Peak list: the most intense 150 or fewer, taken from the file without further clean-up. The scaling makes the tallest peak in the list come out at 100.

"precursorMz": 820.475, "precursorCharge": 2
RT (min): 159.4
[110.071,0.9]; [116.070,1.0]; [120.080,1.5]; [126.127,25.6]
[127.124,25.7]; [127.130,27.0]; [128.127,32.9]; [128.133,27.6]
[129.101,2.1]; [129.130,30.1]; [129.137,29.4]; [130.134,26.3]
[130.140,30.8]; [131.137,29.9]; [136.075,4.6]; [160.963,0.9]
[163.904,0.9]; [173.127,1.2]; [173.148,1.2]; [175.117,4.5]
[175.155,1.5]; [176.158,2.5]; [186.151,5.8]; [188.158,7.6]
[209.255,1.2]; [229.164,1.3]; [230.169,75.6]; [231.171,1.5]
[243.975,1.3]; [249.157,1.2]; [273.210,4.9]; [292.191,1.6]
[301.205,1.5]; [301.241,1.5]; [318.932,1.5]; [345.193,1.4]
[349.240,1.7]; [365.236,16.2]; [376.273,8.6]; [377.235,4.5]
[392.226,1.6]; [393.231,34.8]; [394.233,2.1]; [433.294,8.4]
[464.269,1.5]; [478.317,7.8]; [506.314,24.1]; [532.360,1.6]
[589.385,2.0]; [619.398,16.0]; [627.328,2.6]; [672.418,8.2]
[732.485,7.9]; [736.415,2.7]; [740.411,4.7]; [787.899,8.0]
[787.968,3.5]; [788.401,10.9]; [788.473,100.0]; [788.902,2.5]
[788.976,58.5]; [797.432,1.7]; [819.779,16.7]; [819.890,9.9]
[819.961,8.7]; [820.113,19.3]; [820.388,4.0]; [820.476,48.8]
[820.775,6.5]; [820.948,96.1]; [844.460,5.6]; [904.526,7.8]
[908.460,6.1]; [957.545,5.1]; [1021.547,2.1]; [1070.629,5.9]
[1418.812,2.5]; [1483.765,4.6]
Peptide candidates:
1) [+229.1629]-YIIIGDM[+15.9949]GVGK[+229.1629] - secure, 99%
Molecular formula: C69[13C]8H128N14[15N]2O20S
Calculated mass: 1638.9421 Da
Intensity explained: 74%
Cleavages seen: 9 of 10
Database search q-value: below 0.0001
Measured neutral mass: 1638.935 Da
Fragment assignments:
parent-CH4SO++	788.473
intact tag	230.169
parent-CH4SO++ isotope	788.976
parent++	820.476
b1+	393.231
tag reporter	128.127
tag reporter	130.140
tag reporter	129.130
tag reporter	131.137
tag reporter	129.137
tag reporter	128.133
tag reporter	127.130
tag reporter	130.134
tag reporter	127.124
tag reporter	126.127
b2+	506.314
a1+	365.236
b3+	619.398
y1+	376.273
y2+	433.294
y5-CH4SO+	672.418
b4+	732.485
a2+	478.317
b6+	904.526
y7+	908.460
y9-CH4SO+	1070.629
y8-CH4SO+	957.545
immonium Y	136.075
y5+	736.415
y8+	1021.547
b1+ isotope	394.233
y4+	589.385
y3+	532.360
intact tag isotope	231.171

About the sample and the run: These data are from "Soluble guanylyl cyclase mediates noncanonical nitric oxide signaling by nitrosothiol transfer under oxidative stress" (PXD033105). Species listed for the study: Mus musculus and Rattus norvegicus. The sample was digested using trypsin. Spectrometer: Q Exactive HF.